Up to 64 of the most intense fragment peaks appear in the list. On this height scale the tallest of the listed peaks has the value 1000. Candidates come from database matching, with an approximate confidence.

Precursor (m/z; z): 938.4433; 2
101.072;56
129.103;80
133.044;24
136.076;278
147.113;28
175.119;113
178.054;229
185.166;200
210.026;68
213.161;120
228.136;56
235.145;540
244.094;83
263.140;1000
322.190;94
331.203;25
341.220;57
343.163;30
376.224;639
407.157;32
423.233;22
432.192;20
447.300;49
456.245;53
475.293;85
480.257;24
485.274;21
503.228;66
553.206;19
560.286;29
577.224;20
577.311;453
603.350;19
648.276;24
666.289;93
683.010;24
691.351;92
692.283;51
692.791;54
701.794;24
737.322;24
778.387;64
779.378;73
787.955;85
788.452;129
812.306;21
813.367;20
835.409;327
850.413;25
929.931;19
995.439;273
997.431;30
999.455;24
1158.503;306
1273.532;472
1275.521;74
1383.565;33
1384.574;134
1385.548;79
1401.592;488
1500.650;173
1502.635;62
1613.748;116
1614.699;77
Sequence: YVLVQDYC(cam)GSNPGTFR
Assignment confidence: confident, 99%
Stretches of unproven order: Y1-V2
Explained peaks:
101.072;56 "immonium Q"
129.103;80 "unassigned"
133.044;24 "immonium C(cam)"
136.076;278 "immonium Y"
147.113;28 "unassigned"
175.119;113 "y1"
178.054;229 "unassigned"
185.166;200 "internal-VL-28"
210.026;68 "unassigned"
213.161;120 "internal-VL"
228.136;56 "internal-VQ"
235.145;540 "a2"
244.094;83 "internal-QD"
263.140;1000 "b2"
322.190;94 "y2"
331.203;25 "unassigned"
341.220;57 "internal-LVQ"
343.163;30 "internal-VQD"
376.224;639 "b3"
407.157;32 "internal-QDY"
423.233;22 "y3"
432.192;20 "unassigned"
447.300;49 "a4"
456.245;53 "internal-LVQD"
475.293;85 "b4"
480.257;24 "y4"
485.274;21 "unassigned"
503.228;66 "unassigned"
553.206;19 "unassigned"
560.286;29 "y5-17"
577.224;20 "unassigned"
577.311;453 "y5"
603.350;19 "b5"
648.276;24 "unassigned"
666.289;93 "unassigned"
683.010;24 "unassigned"
691.351;92 "y6"
692.283;51 "unassigned"
692.791;54 "y12-17^2"
701.794;24 "unassigned"
737.322;24 "unassigned"
778.387;64 "y7"
779.378;73 "unassigned"
787.955;85 "unassigned"
788.452;129 "unassigned"
812.306;21 "unassigned"
813.367;20 "unassigned"
835.409;327 "y8"
850.413;25 "unassigned"
929.931;19 "p-17^2"
995.439;273 "y9"
997.431;30 "unassigned"
999.455;24 "unassigned"
1158.503;306 "y10"
1273.532;472 "y11"
1275.521;74 "unassigned"
1383.565;33 "unassigned"
1384.574;134 "y12-17"
1385.548;79 "unassigned"
1401.592;488 "y12"
1500.650;173 "y13"
1502.635;62 "unassigned"
1613.748;116 "y14"
1614.699;77 "unassigned"

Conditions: The sample comes from Homo sapiens. Experimental condition: strain: HUVEC; material: endothelial cell lysate immunoprecipitate; treatment: VEGF; time: 10 min; extract: control IP (mouse IgG); method: nanoLC-MS/MS Q Exactive, label-free DDA. Fragmentation was carried out by HCD.